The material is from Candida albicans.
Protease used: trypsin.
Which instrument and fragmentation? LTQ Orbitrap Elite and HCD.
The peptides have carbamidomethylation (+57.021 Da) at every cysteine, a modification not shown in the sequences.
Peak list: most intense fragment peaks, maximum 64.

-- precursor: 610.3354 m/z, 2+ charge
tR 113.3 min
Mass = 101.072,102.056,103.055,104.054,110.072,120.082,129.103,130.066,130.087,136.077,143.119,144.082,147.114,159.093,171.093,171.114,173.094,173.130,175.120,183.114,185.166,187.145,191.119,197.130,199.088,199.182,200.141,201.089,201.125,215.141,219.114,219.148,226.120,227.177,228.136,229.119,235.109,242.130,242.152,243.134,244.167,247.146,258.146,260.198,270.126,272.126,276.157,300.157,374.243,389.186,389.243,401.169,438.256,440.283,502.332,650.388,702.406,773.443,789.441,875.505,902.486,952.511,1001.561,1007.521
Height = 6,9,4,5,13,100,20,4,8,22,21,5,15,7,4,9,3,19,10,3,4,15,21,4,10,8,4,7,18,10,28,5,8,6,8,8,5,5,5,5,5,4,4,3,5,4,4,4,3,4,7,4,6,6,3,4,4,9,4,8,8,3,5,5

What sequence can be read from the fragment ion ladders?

Precursor m/z 610.3354, charge 2+, neutral mass 1218.656 Da.

For the y series, read from the C-terminus and start from water plus a proton (19.018):
y1 147.114: +128.096 = K
y2 276.157: +129.043 = E
y3 389.243: +113.086 = L/I
y4 502.332: +113.089 = L/I
y6 702.406: +200.074 = a gap consistent with A + E
y7 773.443: +71.037 = A
y8 902.486: +129.043 = E
y9 1001.561: +99.075 = V
Whole peptide (MH+) minus the last y ion: 218.10 = a gap consistent with A + F

Result: (218.10 Da)VEA(200.074 Da)LLEK, incomplete where a mass is shown. Each L may be isoleucine.

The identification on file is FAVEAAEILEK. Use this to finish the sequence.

FA weighs 218.106, for the gap of 218.10.
AE weighs 200.080, for the gap of 200.074.
Whole peptide: calculated 1218.650 Da, measured 1218.656.

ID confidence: very strong
Matched peaks:
mz,ion
147.114,y1
276.157,y2
389.243,y3
502.332,y4
702.406,y6
773.443,y7
902.486,y8
1001.561,y9
219.114,b2
129.103,y1-H2O
130.087,y1-NH3
258.146,y2-H2O
191.119,a2
272.126,internal-EAA
300.157,internal-AVE
401.169,internal-EAAE
102.056,Imm-E
120.082,Imm-F